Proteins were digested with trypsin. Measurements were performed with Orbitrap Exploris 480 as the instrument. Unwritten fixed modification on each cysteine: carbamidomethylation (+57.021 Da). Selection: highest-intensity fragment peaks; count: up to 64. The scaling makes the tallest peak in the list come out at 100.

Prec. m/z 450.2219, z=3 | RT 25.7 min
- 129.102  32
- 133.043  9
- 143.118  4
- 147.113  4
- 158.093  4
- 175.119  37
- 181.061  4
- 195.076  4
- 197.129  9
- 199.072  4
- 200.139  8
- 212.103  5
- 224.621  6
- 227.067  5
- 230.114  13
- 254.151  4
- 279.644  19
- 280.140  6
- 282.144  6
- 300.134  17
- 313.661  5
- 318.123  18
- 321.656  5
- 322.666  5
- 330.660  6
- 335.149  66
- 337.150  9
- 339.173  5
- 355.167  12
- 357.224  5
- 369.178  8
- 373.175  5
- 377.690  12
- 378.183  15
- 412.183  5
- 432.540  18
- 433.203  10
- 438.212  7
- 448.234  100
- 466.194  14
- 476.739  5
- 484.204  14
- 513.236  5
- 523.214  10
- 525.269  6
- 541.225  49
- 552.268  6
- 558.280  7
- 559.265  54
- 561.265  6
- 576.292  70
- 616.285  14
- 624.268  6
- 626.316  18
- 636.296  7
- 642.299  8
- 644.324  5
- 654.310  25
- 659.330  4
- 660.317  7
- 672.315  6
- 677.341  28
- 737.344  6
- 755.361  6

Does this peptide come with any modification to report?
No reportable modification.

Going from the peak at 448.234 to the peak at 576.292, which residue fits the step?
The residue matching the gap of 128.058 is glutamine (Q), residue mass 128.059.

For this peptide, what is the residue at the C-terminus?
It is arginine (R).

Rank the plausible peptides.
{"EDKEGLTQICR": "secure"}

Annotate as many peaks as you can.
m/z 448.234: y3
m/z 576.292: y4
m/z 335.149: y2
m/z 559.265: y4-17
m/z 541.225: b5-18
m/z 175.119: y1
m/z 677.341: y5
m/z 654.310: b6-18
m/z 318.123: y2-17
m/z 378.183: b7-18^2
m/z 484.204: b4-18
m/z 230.114: int(TQ)
m/z 133.043: C(cam) immonium
m/z 558.280: y4-18
m/z 660.317: y5-17
m/z 672.315: b6
m/z 330.660: y5-17^2
m/z 224.621: y3^2
m/z 280.140: y4-17^2
m/z 755.361: b7-18
m/z 227.067: b2-18
m/z 644.324: a6
m/z 212.103: int(TQ-18)
m/z 339.173: y5^2
m/z 373.175: b3
m/z 158.093: y1-17
m/z 659.330: y5-18

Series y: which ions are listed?
y1, y2, y3, y4 and y5.

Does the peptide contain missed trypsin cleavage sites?
The count is 1, after K3.

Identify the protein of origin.
Complement component c3b, tandem duplicate 1 (LOC127354096, A0A8C4GSL5), residues 1614 to 1624.

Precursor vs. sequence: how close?
Theory gives m/z 450.2224; the error is then -1.0 ppm.